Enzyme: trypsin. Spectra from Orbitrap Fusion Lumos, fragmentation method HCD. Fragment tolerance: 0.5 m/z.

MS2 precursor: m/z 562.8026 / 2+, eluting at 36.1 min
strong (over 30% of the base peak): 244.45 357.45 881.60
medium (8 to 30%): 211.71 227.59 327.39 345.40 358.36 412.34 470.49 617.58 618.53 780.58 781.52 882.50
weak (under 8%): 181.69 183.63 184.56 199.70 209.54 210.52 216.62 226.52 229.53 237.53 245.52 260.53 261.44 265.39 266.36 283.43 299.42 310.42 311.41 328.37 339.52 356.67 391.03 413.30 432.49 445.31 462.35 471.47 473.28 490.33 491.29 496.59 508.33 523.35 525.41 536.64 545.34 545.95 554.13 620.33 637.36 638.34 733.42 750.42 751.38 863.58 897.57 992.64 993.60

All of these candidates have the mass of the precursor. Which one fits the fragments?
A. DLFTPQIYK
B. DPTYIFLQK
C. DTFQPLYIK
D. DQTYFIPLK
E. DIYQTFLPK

D = DQTYFIPLK. Counting the matched b and y ions gives 2 for A, 0 for B, 3 for C, 10 for D and 5 for E.

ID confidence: 0.99
Peak labels:
357.45 → y3
881.60 → y7
244.45 → b2
882.50 → y7 M+1
780.58 → y6
617.58 → y5
358.36 → y3 M+1
470.49 → y4
781.52 → y6 M+1
327.39 → b3-H2O
345.40 → b3
618.53 → y5 M+1
260.53 → y2
490.33 → b4-H2O
471.47 → y4 M+1
750.42 → b6-H2O
637.36 → b5-H2O
992.64 → y8-NH3
863.58 → y7-H2O
508.33 → b4
993.60 → y8-NH3 M+1